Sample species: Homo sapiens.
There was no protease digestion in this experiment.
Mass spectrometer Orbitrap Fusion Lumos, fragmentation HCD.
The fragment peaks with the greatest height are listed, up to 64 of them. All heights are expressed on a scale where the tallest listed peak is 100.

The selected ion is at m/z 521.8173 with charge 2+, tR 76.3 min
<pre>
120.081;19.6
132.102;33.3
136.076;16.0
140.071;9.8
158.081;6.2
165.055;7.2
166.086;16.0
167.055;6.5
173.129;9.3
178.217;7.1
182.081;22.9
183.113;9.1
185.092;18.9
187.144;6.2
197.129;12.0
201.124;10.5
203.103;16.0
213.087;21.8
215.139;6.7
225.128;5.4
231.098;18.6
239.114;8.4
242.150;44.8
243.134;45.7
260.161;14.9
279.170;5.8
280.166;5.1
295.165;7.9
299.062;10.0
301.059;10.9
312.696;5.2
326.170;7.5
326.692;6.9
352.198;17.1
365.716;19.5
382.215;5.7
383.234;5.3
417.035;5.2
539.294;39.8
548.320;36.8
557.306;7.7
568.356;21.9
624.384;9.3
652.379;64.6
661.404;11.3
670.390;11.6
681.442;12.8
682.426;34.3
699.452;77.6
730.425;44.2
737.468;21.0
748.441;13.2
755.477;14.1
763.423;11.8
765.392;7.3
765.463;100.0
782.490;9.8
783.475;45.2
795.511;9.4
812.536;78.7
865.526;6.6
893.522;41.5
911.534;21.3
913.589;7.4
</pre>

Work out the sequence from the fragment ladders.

The uncharged mass of the precursor at m/z 521.8173 (2+) is 1041.620 Da.

y series from the C-terminal end, starting value H2O + H+ (19.018):
y1 132.102: +113.084 = L/I
y2 260.161: +128.059 = Q
y ion 699.452: +439.291 = unidentified residues
y ion 812.536: +113.084 = L/I
y ion 913.589: +101.053 = T
Subtract the last y ion from the whole peptide (MH+): 129.04 = E

b ladder from the N-terminus, baseline proton = 1.007:
b2 231.098: +230.091 = a gap that may be E + T, or M + V (this step gives no order)
b ion 557.306: +326.208 = unidentified residues
b ion 670.390: +113.084 = L/I
b ion 783.475: +113.085 = L/I
b ion 911.534: +128.059 = Q
What remains between the final b ion and the whole peptide (MH+, less water)? 113.08 = L/I

Joining the ladders at b 557.306 and y 699.452: 213.12 = a gap that may be G + R, or N + V (this step gives no order)

So far the sequence reads ETL[gap 213.12]LLQL, with masses in place of the unread parts. L is written for L/I.

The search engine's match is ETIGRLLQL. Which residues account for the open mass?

213.12 = GR (calculated 213.123)
Peptide mass: 1041.618 Da (calculated).

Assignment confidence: very high
Labelled peaks:
765.463,b7-H2O
812.536,y7
699.452,y6
652.379,b6-H2O
243.134,y2-NH3
783.475,b7
242.150,y2-H2O
893.522,b8-H2O
539.294,b5-H2O
682.426,y6-NH3
132.102,y1
213.087,b2-H2O
911.534,b8
231.098,b2
203.103,a2
260.161,y2
755.477,a7
197.129,internal TI-H2O
670.390,b6
795.511,y7-NH3
557.306,b5
326.170,b3-H2O
913.589,y8
326.692,b6-H2O++
215.139,internal TI
187.144,internal TI-CO
383.234,b7-H2O++